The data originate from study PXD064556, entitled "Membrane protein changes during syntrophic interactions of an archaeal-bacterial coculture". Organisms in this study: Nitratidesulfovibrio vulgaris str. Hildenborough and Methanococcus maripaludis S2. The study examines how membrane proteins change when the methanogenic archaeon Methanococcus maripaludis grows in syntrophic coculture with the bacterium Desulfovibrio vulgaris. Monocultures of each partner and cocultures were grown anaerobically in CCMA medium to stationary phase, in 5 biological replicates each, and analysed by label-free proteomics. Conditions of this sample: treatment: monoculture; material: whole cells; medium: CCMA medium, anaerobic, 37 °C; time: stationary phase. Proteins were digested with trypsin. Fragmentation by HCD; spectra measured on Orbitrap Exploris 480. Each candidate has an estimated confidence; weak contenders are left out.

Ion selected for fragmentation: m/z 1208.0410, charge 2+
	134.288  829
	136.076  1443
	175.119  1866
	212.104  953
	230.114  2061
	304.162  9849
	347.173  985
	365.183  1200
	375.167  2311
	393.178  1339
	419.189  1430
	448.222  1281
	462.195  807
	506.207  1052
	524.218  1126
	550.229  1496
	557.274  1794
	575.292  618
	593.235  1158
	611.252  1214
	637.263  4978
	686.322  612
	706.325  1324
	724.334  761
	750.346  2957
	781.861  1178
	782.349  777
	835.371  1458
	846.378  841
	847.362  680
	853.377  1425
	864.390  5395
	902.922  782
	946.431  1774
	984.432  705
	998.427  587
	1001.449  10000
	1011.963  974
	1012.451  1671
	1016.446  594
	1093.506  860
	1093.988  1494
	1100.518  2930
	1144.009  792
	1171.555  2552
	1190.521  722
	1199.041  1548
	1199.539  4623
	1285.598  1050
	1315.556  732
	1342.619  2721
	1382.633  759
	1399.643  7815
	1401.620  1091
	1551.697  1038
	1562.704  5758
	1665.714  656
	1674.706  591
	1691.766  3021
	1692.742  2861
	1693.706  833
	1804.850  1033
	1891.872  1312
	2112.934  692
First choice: GATYMSLEYGGNAVHNLSMDER (almost certain, 99%)
Mods: none
Formula: C101H155N29O36S2
Monoisotopic mass: 2414.0631 Da
Mass error: +1.8 ppm
Cleavages seen: 20 of 21
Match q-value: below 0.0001
Source protein: 3-isopropylmalate dehydratase large subunit (leuC, Q6LX72)
Position in protein: 184-205
Species: Methanococcus maripaludis
Residues the ladder does not order: G1-A2
What each peak is:
ion	m/z
y1	175.12
y2	304.16
y3	419.19
y4	550.23
y5	637.26
y6	750.35
y7	864.39
y8	1001.45
y9	1100.52
y10	1171.56
y11	1285.60
y12	1342.62
y13	1399.64
y14	1562.70
y14²⁺	781.86
y15²⁺	846.38
y16²⁺	902.92
y17	1891.87
y17²⁺	946.43
y18²⁺	1011.96
y20²⁺	1144.01
b3	230.11
b4	393.18
b5	524.22
b6	611.25
b7	724.33
b8	853.38
b9	1016.45
b13	1315.56
b15	1551.70
y7-NH3	847.36
y8-NH3	984.43
y15-NH3	1674.71
b3-H2O	212.10
b4-H2O	375.17
b5-H2O	506.21
b6-H2O	593.24
b7-H2O	706.33
b8-H2O	835.37
b9-H2O	998.43
a4	365.18
parent-H2O²⁺	1199.04
immonium Y	136.08